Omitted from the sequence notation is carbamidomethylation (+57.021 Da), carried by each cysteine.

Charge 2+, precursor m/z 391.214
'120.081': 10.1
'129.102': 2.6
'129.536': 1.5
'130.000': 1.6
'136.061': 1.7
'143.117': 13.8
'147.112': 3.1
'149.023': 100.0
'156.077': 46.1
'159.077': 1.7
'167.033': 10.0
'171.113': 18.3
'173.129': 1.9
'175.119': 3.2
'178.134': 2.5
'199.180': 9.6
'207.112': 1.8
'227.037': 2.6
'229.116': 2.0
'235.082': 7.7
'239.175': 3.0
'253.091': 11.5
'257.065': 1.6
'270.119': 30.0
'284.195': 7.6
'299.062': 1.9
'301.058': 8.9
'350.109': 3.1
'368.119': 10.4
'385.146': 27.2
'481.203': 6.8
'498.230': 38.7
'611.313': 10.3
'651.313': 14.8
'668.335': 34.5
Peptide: LGLLDNH [confident]
PTMs: none; Molecular formula: C34H56N10O11; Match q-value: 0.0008; Measured neutral mass: 780.413 Da; Cleavage: one end was not made by the enzyme; Order not fixed by the main ion series: none
Assigned peaks:
'120.081': 10.1 n/a
'129.102': 2.6 n/a
'129.536': 1.5 n/a
'130.000': 1.6 n/a
'136.061': 1.7 n/a
'143.117': 13.8 a2
'147.112': 3.1 n/a
'149.023': 100.0 n/a
'156.077': 46.1 y1
'159.077': 1.7 n/a
'167.033': 10.0 n/a
'171.113': 18.3 b2
'173.129': 1.9 n/a
'175.119': 3.2 n/a
'178.134': 2.5 n/a
'199.180': 9.6 n/a
'207.112': 1.8 n/a
'227.037': 2.6 n/a
'229.116': 2.0 internal-LD
'235.082': 7.7 n/a
'239.175': 3.0 n/a
'253.091': 11.5 y2-NH3
'257.065': 1.6 n/a
'270.119': 30.0 y2
'284.195': 7.6 b3
'299.062': 1.9 n/a
'301.058': 8.9 n/a
'350.109': 3.1 n/a
'368.119': 10.4 y3-NH3
'385.146': 27.2 y3
'481.203': 6.8 y4-NH3
'498.230': 38.7 y4
'611.313': 10.3 y5
'651.313': 14.8 y6-NH3
'668.335': 34.5 y6

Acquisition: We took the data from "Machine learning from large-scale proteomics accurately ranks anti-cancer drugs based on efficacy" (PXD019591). The sample derives from Homo sapiens. Recorded for this sample: material: cancer cell line. Enzymatic digestion was performed using trypsin. Analysis was carried out on Q Exactive Plus.